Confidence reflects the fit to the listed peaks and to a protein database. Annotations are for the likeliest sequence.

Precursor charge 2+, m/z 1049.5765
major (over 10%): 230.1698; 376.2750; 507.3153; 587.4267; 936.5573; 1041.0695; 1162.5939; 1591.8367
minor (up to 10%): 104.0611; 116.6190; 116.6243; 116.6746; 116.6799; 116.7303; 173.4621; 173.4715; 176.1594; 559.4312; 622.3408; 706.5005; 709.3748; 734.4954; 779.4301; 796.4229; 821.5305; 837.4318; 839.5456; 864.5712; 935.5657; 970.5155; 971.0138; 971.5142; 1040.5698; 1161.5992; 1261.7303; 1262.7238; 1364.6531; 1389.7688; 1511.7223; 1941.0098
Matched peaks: 230.1698 intact tag, 376.2750 y(1), 507.3153 y(2), 559.4312 a(1), 587.4267 b(1), 622.3408 y(3), 706.5005 a(2), 709.3748 y(4), 734.4954 b(2), 796.4229 b(10)^2, 821.5305 b(3), 837.4318 y(5), 936.5573 b(4), 1040.5698 prec-H2O^2, 1041.0695 prec-NH3^2, 1162.5939 y(8), 1364.6531 y(10), 1389.7688 b(8), 1511.7223 y(11), 1591.8367 b(10)
Proposed peptide: [+229.1629]-K[+229.1629]FSDPEVQSDMK[+229.1629]
Confidence in the match: 99%
Next best: -
Mods: a TMT 6/10/11-plex tag on the N-terminus, a TMT 6/10/11-plex tag on K1 and a TMT 6/10/11-plex tag on K12
Theoretical neutral mass: 2097.1385 Da
Precursor mass error: -0.0 ppm
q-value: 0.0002
From protein: Heat shock protein 70-like protein (CTHT_0007430, G0RYP6)
Observed mass: 2097.138 Da

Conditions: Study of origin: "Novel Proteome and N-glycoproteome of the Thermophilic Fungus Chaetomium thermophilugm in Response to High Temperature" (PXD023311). Source organism: Thermochaetoides thermophila. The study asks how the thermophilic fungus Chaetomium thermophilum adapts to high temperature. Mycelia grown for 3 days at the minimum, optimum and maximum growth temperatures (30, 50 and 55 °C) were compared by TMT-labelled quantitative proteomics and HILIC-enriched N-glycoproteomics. Sample conditions: strain: CGMCC 3.17990; material: mycelium; medium: CCM medium; time: 3 days growth; temperature: 30, 50 and 55 °C mixed in one TMT set; fraction: 15. The proteins were cleaved with trypsin. MS/MS on Q Exactive Plus, fragmentation by HCD.